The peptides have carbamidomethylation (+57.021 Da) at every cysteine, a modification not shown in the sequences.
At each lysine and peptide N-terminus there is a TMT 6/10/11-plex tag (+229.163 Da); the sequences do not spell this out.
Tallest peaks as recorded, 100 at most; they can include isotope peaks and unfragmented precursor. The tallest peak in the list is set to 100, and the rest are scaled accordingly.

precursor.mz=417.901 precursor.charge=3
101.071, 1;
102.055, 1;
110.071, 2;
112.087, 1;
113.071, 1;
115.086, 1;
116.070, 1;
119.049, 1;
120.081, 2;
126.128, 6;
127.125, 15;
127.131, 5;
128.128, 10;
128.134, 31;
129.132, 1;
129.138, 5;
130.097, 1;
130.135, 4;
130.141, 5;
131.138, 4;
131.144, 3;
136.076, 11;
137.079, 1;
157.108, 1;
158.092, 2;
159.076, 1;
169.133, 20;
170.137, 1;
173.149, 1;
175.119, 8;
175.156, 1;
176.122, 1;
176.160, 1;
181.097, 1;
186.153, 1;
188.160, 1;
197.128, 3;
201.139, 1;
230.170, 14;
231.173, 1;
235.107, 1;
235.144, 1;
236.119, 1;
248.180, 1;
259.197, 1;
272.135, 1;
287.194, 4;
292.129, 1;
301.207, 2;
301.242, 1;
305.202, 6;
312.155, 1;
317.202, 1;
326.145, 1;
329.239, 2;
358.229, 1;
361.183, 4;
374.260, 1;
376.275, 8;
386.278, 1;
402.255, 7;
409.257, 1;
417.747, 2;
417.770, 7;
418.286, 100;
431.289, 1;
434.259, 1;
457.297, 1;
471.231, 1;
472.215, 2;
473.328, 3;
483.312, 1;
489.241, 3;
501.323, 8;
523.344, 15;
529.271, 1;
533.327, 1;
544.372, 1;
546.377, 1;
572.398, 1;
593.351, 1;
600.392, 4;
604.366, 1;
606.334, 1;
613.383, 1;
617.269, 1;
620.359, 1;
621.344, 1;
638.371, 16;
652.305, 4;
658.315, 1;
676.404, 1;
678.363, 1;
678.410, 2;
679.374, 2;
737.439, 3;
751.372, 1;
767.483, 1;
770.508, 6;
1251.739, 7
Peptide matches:
- ATVVYQGER (prob. 99%)
PTMs: only the fixed ones
Elemental formula: C52[13C]4H91N14[15N]O17
Matched intensity: 42%
Protein's organism: Homo sapiens
Neutral mass: 1250.681 Da
Peak labels: 175.119 = y1, 361.183 = y3, 181.097 = y3^2, 489.241 = y4, 652.305 = y5, 751.372 = y6, 301.207 = b1, 402.255 = b2, 501.323 = b3, 600.392 = b4, 157.108 = y1-18, 158.092 = y1-17, 471.231 = y4-18, 472.215 = y4-17, 236.119 = y4-18^2, 483.312 = b3-18, 374.260 = a2, 473.328 = a3, 572.398 = a4, 101.071 = imm(Q), 102.055 = imm(E), 112.087 = imm(R-17), 136.076 = imm(Y), 230.170 = tag ion, 126.128 = reporter, 127.125 = reporter, 127.131 = reporter, 128.128 = reporter, 128.134 = reporter, 129.132 = reporter, 129.138 = reporter, 130.135 = reporter, 130.141 = reporter, 131.138 = reporter, 131.144 = reporter, 137.079 = imm(Y) M+1, 176.122 = y1 M+1, 231.173 = tag ion M+1

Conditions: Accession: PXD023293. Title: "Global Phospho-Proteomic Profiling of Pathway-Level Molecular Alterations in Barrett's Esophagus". Sample: Homo sapiens. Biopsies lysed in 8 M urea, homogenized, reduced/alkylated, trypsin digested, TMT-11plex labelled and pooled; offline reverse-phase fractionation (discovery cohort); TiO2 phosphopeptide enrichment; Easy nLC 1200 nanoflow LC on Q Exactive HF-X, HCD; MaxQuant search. The protease used was trypsin. Spectra were acquired on Q Exactive HF-X. Note that fragments of known charge are reported as if singly charged.